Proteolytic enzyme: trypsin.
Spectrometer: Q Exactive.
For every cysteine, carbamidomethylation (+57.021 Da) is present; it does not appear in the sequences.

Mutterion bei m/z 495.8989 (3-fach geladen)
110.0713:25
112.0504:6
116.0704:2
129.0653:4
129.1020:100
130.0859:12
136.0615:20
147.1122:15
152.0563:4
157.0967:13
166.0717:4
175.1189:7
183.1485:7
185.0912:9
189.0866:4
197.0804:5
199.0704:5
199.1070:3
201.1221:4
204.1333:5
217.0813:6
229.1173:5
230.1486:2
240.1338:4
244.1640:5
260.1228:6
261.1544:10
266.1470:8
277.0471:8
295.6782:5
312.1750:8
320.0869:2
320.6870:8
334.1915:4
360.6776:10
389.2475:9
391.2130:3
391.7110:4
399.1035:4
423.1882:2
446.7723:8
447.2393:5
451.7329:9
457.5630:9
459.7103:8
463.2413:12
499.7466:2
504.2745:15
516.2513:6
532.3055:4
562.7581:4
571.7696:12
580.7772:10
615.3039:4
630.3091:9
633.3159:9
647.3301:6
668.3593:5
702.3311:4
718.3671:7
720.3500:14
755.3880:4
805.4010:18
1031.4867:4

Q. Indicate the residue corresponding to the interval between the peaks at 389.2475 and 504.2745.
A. The distance between the peaks is 115.0270, which fits the residue mass of aspartate (D), 115.0269.

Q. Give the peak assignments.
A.
147.1122	y1
204.1333	y2
261.1544	y3
389.2475	y4
504.2745	y5
633.3159	y6
720.3500	y7
360.6776	y7++
129.1020	y1-H2O
130.0859	y1-NH3
615.3039	y6-H2O
702.3311	y7-H2O
459.7103	y9-H3PO4++
1031.4867	y10-H3PO4
516.2513	y10-H3PO4++
580.7772	y11-H3PO4++
630.3091	y12-H3PO4++
668.3593	b6-H3PO4
755.3880	b7-H3PO4
463.2413	parent-H3PO4+++

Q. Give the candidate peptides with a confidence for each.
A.
- KVELS[Phospho]ESEDKGGK (confidence 0.99)

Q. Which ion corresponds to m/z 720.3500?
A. The signal at m/z 720.3500 corresponds to y7, namely the last 7 residues (SEDKGGK), charge 1+.